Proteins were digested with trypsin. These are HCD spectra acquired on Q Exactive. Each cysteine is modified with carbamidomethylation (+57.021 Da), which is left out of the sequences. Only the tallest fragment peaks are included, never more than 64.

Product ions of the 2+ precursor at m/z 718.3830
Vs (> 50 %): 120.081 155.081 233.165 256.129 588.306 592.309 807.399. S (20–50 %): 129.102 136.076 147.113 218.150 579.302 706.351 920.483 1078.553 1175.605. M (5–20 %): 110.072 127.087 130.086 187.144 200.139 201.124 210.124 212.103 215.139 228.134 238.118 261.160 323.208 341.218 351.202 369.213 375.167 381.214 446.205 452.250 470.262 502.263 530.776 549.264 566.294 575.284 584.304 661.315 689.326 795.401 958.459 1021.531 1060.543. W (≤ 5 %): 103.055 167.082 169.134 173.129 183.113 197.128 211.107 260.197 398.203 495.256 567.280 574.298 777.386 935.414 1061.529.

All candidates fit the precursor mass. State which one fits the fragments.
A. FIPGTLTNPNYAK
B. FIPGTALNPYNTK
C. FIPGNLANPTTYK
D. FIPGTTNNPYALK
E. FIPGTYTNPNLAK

Candidate A, FIPGTLTNPNYAK.

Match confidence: high, 99%
Ions assigned: 147.11 -> y1, 218.15 -> y2, 381.21 -> y3, 495.26 -> y4, 592.31 -> y5, 706.35 -> y6, 807.40 -> y7, 920.48 -> y8, 1021.53 -> y9, 1078.55 -> y10, 1175.61 -> y11, 588.31 -> y11^2, 261.16 -> b2, 129.10 -> y1-18, 130.09 -> y1-17, 200.14 -> y2-18, 201.12 -> y2-17, 575.28 -> y5-17, 689.33 -> y6-17, 502.26 -> y9-18^2, 1060.54 -> y10-18, 1061.53 -> y10-17, 530.78 -> y10-18^2, 579.30 -> y11-18^2, 233.17 -> a2, 127.09 -> int PG-28, 155.08 -> int PG, 187.14 -> int TL-28, 197.13 -> int TL-18, 212.10 -> int NP, 215.14 -> int TL, 238.12 -> int PGT-18, 256.13 -> int PGT, 369.21 -> int IPGT, 375.17 -> int PNY, 446.21 -> int PNYA, 470.26 -> int PGTLT, 584.30 -> int PGTLTN, 120.08 -> immonium F, 136.08 -> immonium Y